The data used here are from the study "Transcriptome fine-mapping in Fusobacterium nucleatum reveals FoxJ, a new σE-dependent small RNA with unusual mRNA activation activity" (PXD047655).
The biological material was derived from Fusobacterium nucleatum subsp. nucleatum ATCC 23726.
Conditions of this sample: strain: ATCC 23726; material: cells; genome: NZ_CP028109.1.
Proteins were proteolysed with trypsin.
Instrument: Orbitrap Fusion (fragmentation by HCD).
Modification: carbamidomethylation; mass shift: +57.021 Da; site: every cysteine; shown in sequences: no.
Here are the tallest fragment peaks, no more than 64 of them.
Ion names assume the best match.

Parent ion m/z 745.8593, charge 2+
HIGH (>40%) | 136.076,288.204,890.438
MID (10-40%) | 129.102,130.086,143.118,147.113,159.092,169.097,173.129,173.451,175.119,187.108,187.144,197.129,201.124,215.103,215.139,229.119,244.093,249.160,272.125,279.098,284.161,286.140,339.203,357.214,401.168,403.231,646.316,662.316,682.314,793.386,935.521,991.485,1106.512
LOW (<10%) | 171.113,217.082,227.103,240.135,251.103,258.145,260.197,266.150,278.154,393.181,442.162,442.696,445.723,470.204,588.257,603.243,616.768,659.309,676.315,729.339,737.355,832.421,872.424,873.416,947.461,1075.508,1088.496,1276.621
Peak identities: 143.118 -> int(GL-CO) | 171.113 -> int(GL) | 175.119 -> y1 | 187.108 -> a2 | 201.124 -> int(LD-CO) | 215.103 -> b2 | 217.082 -> int(DT) | 229.119 -> int(LD) | 244.093 -> int(GAD) | 272.125 -> b3 | 286.140 -> int(N[Deamidated]GL) | 288.204 -> y2 | 401.168 -> int(N[Deamidated]GLD) | 403.231 -> y3 | 445.723 -> y8²⁺ | 603.243 -> int(PFGADD) | 646.316 -> y6 | 793.386 -> y7 | 872.424 -> y8-H2O | 873.416 -> y8-NH3 | 890.438 -> y8 | 991.485 -> y9 | 1088.496 -> b11 | 1106.512 -> y10 | 1276.621 -> y12
Sequences that fit:
  VN[Deamidated]GLDTPFGADDIR (confident)
Modifications: deamidation on N2
Elemental formula: C64H99N17O24
Mass error: -0.6 ppm
Intensity explained: 50%
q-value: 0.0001
Source protein: Citrate lyase subunit beta (citE, D5RB16)
Taxon: Fusobacterium nucleatum